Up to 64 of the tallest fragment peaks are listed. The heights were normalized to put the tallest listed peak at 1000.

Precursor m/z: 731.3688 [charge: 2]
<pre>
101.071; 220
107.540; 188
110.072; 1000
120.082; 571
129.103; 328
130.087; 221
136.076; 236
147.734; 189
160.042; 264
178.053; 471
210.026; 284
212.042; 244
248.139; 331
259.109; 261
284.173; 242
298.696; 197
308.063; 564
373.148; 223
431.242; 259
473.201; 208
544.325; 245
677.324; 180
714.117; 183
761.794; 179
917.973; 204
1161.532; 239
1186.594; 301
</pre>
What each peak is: {"284.173": "y2", "431.242": "y3", "544.325": "y4", "1186.594": "y9", "129.103": "y1-H2O", "130.087": "y1-NH3", "259.109": "b2-NH3", "373.148": "b3-H2O", "473.201": "b4-NH3", "1161.532": "b9-NH3", "101.071": "a1", "248.139": "a2", "110.072": "imm. H", "120.082": "imm. F", "136.076": "imm. Y"}
Possible sequences:
- QFDVQYHIFHK (prob. 90%)
Formula: C70H96N18O17; Calculated mass: 1460.7201 Da; Precursor mass error: +2.0 ppm; Protein: Superoxide dismutase, putative (LtaPh_3027600, A0A640KMR3); Taxon: Leishmania tarentolae; Observed mass: 1460.723 Da

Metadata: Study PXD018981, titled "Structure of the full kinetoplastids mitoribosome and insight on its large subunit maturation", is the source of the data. The study's record names Leishmania tarentolae and Trypanosoma cruzi cruzi. Proteins were proteolysed with trypsin. The mass spectrometer used for acquisition was Q Exactive.